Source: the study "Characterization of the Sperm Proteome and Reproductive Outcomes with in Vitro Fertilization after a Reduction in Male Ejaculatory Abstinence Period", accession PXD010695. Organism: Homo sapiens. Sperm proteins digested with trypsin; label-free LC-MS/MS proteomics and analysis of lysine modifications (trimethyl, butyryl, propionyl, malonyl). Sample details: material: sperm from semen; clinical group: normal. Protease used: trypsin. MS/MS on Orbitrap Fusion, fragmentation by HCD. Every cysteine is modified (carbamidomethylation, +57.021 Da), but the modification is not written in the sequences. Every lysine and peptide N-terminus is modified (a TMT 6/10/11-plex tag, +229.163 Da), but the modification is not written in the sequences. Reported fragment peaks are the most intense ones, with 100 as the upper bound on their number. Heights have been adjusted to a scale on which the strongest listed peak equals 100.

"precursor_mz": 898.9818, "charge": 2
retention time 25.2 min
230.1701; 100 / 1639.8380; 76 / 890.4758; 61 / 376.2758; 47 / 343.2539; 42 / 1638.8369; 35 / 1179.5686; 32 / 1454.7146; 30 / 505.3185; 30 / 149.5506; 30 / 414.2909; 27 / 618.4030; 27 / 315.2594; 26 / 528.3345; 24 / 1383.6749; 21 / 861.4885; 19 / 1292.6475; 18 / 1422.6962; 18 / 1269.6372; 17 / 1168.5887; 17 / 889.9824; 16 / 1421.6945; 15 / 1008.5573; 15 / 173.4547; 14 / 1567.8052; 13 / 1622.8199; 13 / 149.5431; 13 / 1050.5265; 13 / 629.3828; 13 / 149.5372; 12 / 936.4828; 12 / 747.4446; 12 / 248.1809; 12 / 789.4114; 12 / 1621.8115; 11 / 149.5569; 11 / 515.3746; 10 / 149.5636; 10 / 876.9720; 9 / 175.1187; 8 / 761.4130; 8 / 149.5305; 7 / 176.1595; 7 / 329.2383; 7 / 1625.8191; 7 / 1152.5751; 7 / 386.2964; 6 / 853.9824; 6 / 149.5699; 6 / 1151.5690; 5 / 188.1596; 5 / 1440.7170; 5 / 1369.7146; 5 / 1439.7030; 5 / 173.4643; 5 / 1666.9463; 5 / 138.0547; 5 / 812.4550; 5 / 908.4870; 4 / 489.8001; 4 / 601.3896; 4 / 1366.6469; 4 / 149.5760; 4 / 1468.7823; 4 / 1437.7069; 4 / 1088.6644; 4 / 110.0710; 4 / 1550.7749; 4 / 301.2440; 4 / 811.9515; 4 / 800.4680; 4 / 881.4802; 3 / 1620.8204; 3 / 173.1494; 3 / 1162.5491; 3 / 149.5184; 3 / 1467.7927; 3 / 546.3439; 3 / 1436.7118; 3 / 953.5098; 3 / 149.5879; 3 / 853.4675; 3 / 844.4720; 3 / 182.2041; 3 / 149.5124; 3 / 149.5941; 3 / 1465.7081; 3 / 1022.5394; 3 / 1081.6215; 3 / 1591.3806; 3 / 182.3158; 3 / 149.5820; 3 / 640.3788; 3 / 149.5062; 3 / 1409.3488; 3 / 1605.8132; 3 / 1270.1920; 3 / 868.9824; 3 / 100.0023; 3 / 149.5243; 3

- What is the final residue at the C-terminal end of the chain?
  K, lysine.

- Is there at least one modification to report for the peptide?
  No, nothing to report.

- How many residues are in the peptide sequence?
  11 amino acid residues.

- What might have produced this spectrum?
  1) LANTCFNEIEK | 99%

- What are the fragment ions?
  230.1701 = cleaved tag; 315.2594 = a1+; 343.2539 = b1+; 376.2758 = y1+; 386.2964 = a2+; 414.2909 = b2+; 505.3185 = y2+; 528.3345 = b3+; 601.3896 = a4+; 618.4030 = y3+; 629.3828 = b4+; 747.4446 = y4+; 761.4130 = a5+; 789.4114 = b5+; 861.4885 = y5+; 889.9824 = prec-H2O++; 890.4758 = prec-NH3++; 908.4870 = a6+; 936.4828 = b6+; 1008.5573 = y6+; 1050.5265 = b7+; 1151.5690 = y7-NH3+; 1152.5751 = y7-NH3+ isotope; 1162.5491 = b8-NH3+; 1168.5887 = y7+; 1179.5686 = b8+; 1269.6372 = y8+; 1292.6475 = b9+; 1366.6469 = y9-NH3+; 1383.6749 = y9+; 1421.6945 = b10+; 1422.6962 = b10+ isotope; 1436.7118 = y10-H2O+; 1437.7069 = y10-H2O+ isotope; 1454.7146 = y10+

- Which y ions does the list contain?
  y1, y2, y3, y4, y5, y6, y7, y8, y9 and y10.

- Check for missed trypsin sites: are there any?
  There are none.

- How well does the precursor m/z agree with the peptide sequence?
  The error is -3.0 ppm, given a calculated m/z of 898.9845.